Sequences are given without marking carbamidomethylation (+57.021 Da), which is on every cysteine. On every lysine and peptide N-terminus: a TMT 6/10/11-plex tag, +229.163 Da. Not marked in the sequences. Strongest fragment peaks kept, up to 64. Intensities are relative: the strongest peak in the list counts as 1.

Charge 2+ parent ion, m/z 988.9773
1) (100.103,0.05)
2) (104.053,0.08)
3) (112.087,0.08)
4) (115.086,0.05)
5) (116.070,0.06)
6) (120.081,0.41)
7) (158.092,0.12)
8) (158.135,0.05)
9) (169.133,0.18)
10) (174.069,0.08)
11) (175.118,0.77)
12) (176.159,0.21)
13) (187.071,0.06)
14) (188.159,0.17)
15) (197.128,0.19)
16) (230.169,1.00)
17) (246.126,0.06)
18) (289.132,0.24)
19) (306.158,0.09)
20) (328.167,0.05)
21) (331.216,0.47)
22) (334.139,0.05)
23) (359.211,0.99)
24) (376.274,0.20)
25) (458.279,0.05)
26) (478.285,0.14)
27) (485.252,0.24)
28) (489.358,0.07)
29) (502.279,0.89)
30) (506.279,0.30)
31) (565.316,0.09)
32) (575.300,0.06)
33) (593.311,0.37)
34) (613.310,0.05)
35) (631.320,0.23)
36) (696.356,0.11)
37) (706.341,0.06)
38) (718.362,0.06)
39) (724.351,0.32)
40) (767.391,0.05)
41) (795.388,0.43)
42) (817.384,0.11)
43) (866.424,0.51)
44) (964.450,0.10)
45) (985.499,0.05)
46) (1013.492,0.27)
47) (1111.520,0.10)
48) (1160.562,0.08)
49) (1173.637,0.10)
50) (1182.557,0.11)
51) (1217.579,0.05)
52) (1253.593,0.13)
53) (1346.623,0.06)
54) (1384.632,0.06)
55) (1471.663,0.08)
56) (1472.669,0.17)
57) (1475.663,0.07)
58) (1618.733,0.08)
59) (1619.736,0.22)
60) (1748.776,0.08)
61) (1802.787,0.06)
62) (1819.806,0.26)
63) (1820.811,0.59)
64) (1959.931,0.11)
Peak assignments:
- 175.118: y1 +R
- 306.158: y2 +M
- 502.279: y4 +PV
- 631.320: y5 +E
- 817.384: y7 +GE
- 964.450: y8 +F
- 1111.520: y9 +F
- 1182.557: y10 +A
- 1253.593: y11 +A
- 1384.632: y12 +M
- 1471.663: y13 +S
- 1618.733: y14 +F
- 359.211: b1 +E
- 506.279: b2 +F
- 593.311: b3 +S
- 724.351: b4 +M
- 795.388: b5 +A
- 866.424: b6 +A
- 1013.492: b7 +F
- 1160.562: b8 +F
- 1217.579: b9 +G
- 1346.623: b10 +E
- 1475.663: b11 +E
- 158.092: y1-NH3
- 289.132: y2-NH3
- 485.252: y4-NH3
- 613.310: y5-H2O
- 575.300: b3-H2O
- 706.341: b4-H2O
- 331.216: a1
- 478.285: a2
- 565.316: a3
- 696.356: a4
- 767.391: a5
- 985.499: a7
- 169.133: PV-CO internal
- 187.071: GE internal
- 197.128: PV internal
- 328.167: PVM internal
- 334.139: FGE internal
- 104.053: imm. M
- 112.087: imm. R-NH3
- 120.081: imm. F
- 230.169: intact tag
Top candidate: EFSMAAFFGEEPVMR, 0.99
Chemical formula: C87[13C]4H134N19[15N]O25S2; Precursor error: +1.3 ppm; Matched intensity: 79%; Cleavages seen: 13 of 14; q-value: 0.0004; Residues whose order the peaks leave open: P12-V13

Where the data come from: Organism: Nematostella vectensis. Experimental condition: material: decellularized mesoglea (extracellular matrix). The digestion used trypsin. Spectrometer: Q Exactive.